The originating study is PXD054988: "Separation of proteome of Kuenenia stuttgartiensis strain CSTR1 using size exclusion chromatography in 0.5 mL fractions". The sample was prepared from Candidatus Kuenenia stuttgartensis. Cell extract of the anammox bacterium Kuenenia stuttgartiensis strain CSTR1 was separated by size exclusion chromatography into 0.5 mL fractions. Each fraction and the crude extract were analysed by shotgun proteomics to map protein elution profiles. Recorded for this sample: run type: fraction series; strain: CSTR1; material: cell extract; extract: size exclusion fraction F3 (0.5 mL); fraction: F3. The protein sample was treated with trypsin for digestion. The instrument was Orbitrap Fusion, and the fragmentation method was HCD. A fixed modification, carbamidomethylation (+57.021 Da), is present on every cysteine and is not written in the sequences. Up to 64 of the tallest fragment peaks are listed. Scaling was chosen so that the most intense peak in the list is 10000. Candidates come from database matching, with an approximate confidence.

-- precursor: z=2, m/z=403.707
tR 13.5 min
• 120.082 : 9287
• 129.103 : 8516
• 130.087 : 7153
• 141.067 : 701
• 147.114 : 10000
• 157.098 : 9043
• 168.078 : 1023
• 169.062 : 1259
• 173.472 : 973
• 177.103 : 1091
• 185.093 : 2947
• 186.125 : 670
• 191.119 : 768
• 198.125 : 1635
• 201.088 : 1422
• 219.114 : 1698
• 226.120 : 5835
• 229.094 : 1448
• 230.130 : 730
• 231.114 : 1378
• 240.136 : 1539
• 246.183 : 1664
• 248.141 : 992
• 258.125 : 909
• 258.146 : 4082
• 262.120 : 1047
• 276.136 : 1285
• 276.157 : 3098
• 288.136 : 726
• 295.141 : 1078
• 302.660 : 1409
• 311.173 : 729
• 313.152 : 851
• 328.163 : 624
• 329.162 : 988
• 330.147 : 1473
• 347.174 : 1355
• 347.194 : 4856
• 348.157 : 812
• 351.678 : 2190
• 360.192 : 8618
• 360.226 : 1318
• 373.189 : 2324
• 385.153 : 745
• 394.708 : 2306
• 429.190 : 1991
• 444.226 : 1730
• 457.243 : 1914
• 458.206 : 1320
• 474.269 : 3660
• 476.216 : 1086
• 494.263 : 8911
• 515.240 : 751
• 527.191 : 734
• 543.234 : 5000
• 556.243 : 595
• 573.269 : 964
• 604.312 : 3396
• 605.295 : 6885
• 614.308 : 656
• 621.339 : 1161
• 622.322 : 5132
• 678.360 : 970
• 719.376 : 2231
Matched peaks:
y1 147.114
y2 276.157
y3 347.194
y4 494.263
y5 622.322
y6 719.376
y6(2+) 360.192
b2 185.093
b3 313.152
y1-18 129.103
y1-17 130.087
y2-18 258.146
y5-18 604.312
y5-17 605.295
y5-18(2+) 302.660
y6-17(2+) 351.678
b3-18 295.141
a2 157.098
internal FA-28 191.119
internal PQ-28 198.125
internal AE 201.088
internal FA 219.114
internal PQ 226.120
internal QF-28 248.141
internal QF 276.136
internal FAE-18 330.147
internal QFA 347.174
internal FAE 348.157
internal PQF 373.189
internal PQFA 444.226
internal QFAE 476.216
internal PQFAE 573.269
immonium F 120.082
Possible identities:
1) SPQFAEK (firm)
Mods: none | Elemental formula: C36H55N9O12 | Theoretical neutral mass: 805.3970 Da | Matched intensity: 75% | Backbone bonds with an ion: 6 of 6 | Protein: Putative hydroxylamine oxidoreductase hao (hao, Q1Q5N7) | Organism: Kuenenia stuttgartiensis | Precursor neutral mass: 805.399 Da | Stretches of unproven order: none